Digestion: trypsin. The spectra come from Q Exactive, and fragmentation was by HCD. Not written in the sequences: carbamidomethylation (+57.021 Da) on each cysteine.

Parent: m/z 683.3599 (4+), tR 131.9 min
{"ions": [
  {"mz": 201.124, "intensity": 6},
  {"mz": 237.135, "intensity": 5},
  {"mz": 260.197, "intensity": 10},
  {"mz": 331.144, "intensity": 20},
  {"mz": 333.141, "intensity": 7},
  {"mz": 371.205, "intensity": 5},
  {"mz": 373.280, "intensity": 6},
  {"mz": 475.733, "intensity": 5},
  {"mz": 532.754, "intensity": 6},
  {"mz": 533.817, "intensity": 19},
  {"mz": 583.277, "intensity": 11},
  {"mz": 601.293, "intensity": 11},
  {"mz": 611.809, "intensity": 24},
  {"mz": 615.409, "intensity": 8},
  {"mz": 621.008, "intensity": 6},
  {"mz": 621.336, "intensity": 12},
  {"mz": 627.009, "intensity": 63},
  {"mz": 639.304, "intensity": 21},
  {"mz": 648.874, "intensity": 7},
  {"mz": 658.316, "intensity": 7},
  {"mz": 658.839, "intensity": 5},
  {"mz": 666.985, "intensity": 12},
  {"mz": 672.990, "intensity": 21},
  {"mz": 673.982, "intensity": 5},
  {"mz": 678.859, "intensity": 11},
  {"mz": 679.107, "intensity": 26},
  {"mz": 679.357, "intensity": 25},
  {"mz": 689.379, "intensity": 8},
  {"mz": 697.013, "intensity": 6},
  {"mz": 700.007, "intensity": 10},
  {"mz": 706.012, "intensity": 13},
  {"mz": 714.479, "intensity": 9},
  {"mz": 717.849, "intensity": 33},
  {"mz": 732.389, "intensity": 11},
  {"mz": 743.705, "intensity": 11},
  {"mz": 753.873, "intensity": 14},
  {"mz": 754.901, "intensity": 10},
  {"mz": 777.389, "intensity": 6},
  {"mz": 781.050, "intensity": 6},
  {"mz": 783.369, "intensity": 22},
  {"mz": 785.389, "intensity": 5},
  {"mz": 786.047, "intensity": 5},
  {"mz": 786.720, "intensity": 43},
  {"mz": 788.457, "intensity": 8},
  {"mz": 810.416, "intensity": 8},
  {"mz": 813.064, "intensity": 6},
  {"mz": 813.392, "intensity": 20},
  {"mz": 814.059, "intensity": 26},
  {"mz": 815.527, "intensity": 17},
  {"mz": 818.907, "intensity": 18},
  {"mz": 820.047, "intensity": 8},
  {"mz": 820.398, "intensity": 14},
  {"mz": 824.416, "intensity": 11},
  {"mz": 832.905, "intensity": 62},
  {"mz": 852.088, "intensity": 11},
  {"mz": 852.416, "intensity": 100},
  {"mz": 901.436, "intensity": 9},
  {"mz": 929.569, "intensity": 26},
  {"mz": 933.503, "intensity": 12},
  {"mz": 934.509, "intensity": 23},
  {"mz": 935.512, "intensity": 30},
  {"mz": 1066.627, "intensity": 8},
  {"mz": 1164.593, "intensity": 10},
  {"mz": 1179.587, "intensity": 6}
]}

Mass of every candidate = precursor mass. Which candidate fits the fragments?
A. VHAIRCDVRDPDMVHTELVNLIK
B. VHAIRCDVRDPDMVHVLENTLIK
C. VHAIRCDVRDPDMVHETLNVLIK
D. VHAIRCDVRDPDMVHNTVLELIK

D, VHAIRCDVRDPDMVHNTVLELIK. Per candidate, the matched b and y ions number 19 for A, 19 for B, 19 for C and 25 for D.

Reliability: 99%
Annotation:
* 201.124 = internal TV
* 237.135 = b2
* 260.197 = y2
* 371.205 = internal DVR
* 373.280 = y3
* 533.817 = y9++
* 601.293 = b15+++
* 611.809 = b10++
* 615.409 = y5
* 627.009 = y16+++
* 639.304 = b16+++
* 648.874 = y11++
* 672.990 = b17+++
* 678.859 = p-H2O++++
* 679.107 = p-NH3++++
* 679.357 = p-NH3++++ isotope
* 706.012 = b18+++
* 714.479 = y6
* 717.849 = b12++
* 743.705 = b19+++
* 783.369 = b13++
* 786.720 = b20+++
* 815.527 = y7
* 824.416 = b21+++
* 832.905 = b14++
* 852.416 = b7
* 901.436 = b15++
* 929.569 = y8
* 1066.627 = y9
* 1179.587 = b20++